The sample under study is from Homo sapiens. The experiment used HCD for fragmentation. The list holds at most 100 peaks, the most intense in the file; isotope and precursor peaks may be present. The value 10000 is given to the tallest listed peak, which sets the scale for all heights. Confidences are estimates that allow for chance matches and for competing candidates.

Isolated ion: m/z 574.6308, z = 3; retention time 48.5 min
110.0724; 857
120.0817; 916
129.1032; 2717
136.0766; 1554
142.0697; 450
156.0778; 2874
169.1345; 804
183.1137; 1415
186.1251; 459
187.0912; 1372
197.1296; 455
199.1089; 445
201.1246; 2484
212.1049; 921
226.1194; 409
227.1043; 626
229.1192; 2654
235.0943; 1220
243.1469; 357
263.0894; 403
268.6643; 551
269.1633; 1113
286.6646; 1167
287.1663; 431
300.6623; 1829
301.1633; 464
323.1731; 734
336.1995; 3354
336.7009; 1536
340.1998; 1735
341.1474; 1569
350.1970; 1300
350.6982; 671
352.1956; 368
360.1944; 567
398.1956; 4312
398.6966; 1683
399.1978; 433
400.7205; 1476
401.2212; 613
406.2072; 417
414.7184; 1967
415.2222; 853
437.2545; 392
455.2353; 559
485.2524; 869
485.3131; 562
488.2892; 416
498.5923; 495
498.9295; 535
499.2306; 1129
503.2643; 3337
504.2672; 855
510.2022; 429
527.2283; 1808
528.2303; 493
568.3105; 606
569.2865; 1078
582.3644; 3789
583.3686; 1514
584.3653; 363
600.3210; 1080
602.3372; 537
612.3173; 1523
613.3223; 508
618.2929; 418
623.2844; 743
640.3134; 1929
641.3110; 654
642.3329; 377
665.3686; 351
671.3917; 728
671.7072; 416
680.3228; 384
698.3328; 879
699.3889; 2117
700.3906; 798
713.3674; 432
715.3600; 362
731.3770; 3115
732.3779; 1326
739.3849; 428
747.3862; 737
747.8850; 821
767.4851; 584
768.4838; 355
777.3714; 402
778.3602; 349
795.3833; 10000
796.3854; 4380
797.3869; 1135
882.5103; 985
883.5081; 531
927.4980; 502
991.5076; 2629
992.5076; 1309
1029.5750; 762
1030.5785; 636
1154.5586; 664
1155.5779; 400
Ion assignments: y1 +H (156.0778), y2 +L (269.1633), y4 +NW (569.2865), y5 +E (698.3328), y6 +P (795.3833), y6^2+ (398.1956), y8 +PV (991.5076), y9 +Y (1154.5586), y12^2+ +PNK (747.3862), y12^3+ (498.5923), b2 +LD (229.1192), b5 +PNK (568.3105), b6 +Y (731.3770), b7^2+ +P (414.7184), b8 +V (927.4980), y5-H2O (680.3228), y6-H2O (777.3714), y6-NH3 (778.3602), b6-H2O (713.3674), b7-NH3^2+ (406.2072), a2 (201.1246), internal-PV-CO (169.1345), internal-PV (197.1296), internal-PE-CO (199.1089), internal-PN (212.1049), internal-PE (227.1043), internal-NK (243.1469), internal-PNK (340.1998), internal-PEN (341.1474), internal-YPV (360.1944), internal-KYPV (488.2892), internal-PNKY (503.2643), internal-PENW (527.2283), internal-PNKYP (600.3210), internal-PENWL (640.3134), internal-PNKYPV (699.3889), Imm-H (110.0724), Imm-Y (136.0766), y6^2+ M+1 (398.6966), y6^2+ M+2 (399.1978), b7^2+ M+1 (415.2222), y12^3+ M+1 (498.9295), internal-PNKY M+1 (504.2672), internal-PENW M+1 (528.2303), internal-PENWL M+1 (641.3110), internal-PNKYPV M+1 (700.3906), b6 M+1 (732.3779), y12^2+ M+1 (747.8850), y6 M+1 (796.3854), y6 M+2 (797.3869), y8 M+1 (992.5076)
Match: LDPNKYPVPENWLH
Conf.: secure
Modified residues: none
Theoretical neutral mass: 1720.8573 Da
Explained intensity: 63%
Protein match: Flap endonuclease 1 (FEN1, P39748)
Taxon: Homo sapiens
Neutral mass: 1720.871 Da